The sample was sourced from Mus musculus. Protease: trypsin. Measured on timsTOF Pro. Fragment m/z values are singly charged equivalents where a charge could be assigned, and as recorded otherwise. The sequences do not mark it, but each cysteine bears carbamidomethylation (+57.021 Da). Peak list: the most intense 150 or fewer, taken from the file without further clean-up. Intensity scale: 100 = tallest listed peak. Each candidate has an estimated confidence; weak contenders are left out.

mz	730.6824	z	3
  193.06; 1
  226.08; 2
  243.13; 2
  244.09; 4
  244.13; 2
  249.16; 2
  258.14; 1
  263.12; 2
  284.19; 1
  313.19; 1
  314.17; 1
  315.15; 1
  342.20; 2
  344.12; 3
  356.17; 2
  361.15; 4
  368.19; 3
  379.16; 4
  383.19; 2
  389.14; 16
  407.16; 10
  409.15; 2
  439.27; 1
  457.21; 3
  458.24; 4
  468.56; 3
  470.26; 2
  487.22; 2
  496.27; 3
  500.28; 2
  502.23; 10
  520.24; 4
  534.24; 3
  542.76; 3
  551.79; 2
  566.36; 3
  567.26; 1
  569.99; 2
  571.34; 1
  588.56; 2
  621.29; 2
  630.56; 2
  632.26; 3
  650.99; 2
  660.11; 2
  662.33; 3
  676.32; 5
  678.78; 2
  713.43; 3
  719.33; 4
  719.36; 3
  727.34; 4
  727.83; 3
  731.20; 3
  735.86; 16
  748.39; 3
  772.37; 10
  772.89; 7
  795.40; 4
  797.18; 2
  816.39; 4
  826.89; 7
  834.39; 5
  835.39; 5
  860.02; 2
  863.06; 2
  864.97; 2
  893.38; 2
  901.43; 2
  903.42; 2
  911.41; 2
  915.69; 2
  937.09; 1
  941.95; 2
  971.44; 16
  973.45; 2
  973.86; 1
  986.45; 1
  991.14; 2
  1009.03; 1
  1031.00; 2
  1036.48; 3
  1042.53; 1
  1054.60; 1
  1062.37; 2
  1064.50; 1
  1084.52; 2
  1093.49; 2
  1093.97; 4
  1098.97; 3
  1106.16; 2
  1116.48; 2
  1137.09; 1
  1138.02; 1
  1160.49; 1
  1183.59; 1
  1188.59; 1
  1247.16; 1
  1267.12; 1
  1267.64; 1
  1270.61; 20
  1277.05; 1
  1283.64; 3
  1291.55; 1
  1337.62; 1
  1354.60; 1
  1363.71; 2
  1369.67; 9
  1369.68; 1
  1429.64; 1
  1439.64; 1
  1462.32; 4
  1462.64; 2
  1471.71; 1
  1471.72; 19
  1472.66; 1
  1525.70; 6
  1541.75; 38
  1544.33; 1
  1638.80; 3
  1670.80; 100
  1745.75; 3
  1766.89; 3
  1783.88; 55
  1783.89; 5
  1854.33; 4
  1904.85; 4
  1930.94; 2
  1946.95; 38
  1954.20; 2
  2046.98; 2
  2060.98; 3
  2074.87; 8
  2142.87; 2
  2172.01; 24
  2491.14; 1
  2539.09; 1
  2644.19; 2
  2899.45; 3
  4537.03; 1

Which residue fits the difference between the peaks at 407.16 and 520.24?
For a gap of 113.08, the match is leucine or isoleucine (L/I), with residue mass 113.08.

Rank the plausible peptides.
ENYLEATVWIHGDKEEEK (0.99)

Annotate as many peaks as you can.
- 534.24: y4
- 662.33: y5
- 834.39: y7
- 971.44: y8
- 1084.52: y9
- 542.76: y9++
- 1270.61: y10
- 1369.67: y11
- 735.86: y12++
- 1541.75: y13
- 1670.80: y14
- 1783.89: y15
- 1946.95: y16
- 2060.98: y17
- 1031.00: y17++
- 244.09: b2
- 407.16: b3
- 520.24: b4
- 258.14: y2-H2O
- 727.34: y12-NH3++
- 826.89: y14-H2O++
- 226.08: b2-H2O
- 389.14: b3-H2O
- 502.23: b4-H2O
- 632.26: b5-NH3
- 903.42: b8-NH3
- 1638.80: b14-H2O
- 379.16: a3
- 243.13: LE internal
- 244.13: DK internal
- 458.24: ATVW internal
- 500.28: TVWI internal
- 835.39: y7 isotope